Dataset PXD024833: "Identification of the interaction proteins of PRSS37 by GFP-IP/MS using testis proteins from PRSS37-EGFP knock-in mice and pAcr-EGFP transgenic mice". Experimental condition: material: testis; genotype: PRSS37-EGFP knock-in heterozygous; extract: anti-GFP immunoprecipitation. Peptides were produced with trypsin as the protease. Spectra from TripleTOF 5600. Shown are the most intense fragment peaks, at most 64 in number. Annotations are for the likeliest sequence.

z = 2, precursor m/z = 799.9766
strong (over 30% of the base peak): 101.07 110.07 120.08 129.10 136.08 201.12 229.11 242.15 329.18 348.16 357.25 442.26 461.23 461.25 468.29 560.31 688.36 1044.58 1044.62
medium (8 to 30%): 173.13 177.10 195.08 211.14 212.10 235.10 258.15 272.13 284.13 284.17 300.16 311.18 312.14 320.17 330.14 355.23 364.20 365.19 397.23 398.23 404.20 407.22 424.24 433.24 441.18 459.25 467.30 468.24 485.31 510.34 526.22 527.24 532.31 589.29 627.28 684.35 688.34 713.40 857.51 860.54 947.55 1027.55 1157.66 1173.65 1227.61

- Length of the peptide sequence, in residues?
  A total of 14 residues.

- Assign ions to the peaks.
  m/z 357.25: y3+
m/z 485.31: y4+
m/z 860.54: y7+
m/z 947.55: y8+
m/z 1044.62: y9+
m/z 201.12: b2+
m/z 329.18: b3+
m/z 442.26: b4+
m/z 129.10: y1-H2O+
m/z 311.18: b3-H2O+
m/z 173.13: a2+
m/z 688.36: internal PSYLVQ
m/z 101.07: Imm-Q
m/z 136.08: Imm-Y

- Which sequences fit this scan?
  SLQLIPSYLVQPLK 0.99

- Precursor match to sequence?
  Calculation gives m/z 799.9794, hence an error of -3.6 ppm.